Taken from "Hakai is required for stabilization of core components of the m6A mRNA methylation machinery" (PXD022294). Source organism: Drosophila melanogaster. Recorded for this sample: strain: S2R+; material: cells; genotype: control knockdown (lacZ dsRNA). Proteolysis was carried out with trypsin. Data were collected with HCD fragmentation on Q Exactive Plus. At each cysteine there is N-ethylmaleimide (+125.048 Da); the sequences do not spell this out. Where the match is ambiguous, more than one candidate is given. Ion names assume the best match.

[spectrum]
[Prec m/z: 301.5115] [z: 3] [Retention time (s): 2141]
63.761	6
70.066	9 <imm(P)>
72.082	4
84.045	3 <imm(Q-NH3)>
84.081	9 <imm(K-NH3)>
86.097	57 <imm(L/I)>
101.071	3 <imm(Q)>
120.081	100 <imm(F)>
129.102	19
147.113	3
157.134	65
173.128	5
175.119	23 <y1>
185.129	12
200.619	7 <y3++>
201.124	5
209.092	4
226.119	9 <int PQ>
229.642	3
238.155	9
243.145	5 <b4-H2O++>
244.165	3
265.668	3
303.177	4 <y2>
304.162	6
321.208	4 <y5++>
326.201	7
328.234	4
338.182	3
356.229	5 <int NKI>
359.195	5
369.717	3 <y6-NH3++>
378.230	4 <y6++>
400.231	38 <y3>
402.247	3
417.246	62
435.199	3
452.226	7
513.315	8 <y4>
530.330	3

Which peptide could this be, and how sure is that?
  FNKIPQR	confident